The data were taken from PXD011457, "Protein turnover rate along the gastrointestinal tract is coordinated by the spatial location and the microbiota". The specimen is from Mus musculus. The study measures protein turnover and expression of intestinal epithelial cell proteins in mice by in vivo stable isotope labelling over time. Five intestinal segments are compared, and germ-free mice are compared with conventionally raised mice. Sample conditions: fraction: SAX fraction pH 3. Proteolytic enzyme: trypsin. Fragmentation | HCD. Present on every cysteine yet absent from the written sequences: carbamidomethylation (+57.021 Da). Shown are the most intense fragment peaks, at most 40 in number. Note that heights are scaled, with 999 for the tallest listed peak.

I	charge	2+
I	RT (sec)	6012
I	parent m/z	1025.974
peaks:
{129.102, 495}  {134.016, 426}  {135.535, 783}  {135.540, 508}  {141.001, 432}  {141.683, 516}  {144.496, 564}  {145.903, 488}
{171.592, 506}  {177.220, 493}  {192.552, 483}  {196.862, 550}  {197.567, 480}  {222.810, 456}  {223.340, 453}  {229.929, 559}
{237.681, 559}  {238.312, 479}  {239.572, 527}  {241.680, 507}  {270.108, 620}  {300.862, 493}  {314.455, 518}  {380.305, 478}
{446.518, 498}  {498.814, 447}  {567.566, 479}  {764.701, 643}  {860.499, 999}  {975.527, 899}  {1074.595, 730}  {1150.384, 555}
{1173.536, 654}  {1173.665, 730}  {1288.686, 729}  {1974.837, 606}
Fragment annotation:
mz,ion
129.102,y1-H2O
270.108,b3-H2O
860.499,y7
975.527,y8
1074.595,y9
1173.665,y10
1288.686,y11
ID: ATDCEGEDVVDMLREAIK
Confidence: 0.90
Molecular formula: C83H139N23O33S2; Bonds covered: 5 of 17; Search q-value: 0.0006; Protein: Hexokinase HKDC1 (Hkdc1, Q91W97); Protein positions: 622-639; Species: Mus musculus